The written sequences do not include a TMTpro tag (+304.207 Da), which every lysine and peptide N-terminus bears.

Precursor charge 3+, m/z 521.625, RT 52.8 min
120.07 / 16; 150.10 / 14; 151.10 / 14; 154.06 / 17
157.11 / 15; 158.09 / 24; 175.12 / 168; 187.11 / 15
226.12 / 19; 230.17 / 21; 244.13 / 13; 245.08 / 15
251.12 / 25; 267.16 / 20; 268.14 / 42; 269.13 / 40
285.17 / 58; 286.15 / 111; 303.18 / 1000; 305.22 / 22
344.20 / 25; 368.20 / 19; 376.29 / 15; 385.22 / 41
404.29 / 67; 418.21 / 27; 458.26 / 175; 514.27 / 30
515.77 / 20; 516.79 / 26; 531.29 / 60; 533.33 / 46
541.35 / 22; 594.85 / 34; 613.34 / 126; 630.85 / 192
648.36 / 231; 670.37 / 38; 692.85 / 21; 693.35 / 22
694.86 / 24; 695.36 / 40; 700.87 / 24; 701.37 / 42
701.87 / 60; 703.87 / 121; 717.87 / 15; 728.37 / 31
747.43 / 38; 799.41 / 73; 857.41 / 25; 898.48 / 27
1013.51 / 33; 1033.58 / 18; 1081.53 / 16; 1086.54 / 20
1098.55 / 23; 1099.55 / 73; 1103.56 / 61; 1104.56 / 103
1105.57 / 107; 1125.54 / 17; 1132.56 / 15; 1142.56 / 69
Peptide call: VEDVERLDQR
Estimated confidence: 0.99
PTMs: only the fixed ones
Cleavages seen: 9 of 9
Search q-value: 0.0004
Protein's organism: Mus musculus
Precursor neutral mass: 1561.853 Da
Annotation: y1 at 175.12; y2 at 303.18; y3 at 418.21; y4 at 531.29; y5^2+ at 344.20; y7^2+ at 458.26; y8^2+ at 515.77; b1 at 404.29; b2 at 533.33; b3 at 648.36; b4 at 747.43; b6^2+ at 516.79; b8^2+ at 630.85; y1-H2O at 157.11; y1-NH3 at 158.09; y2-H2O at 285.17; y2-NH3 at 286.15; y4-NH3 at 514.27; y5-NH3 at 670.37; y6-NH3 at 799.41; y7-NH3 at 898.48; y8-NH3 at 1013.51; y9-NH3 at 1142.56; a1 at 376.29; internal ED at 245.08; internal VER at 385.22; tag ion at 305.22

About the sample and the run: Taxon: Mus musculus. Recorded for this sample: run type: fraction series; material: neocortex; fraction: basic pH fraction 30. Digested with trypsin. Acquisition details: instrument Orbitrap Exploris 480, fragmentation HCD.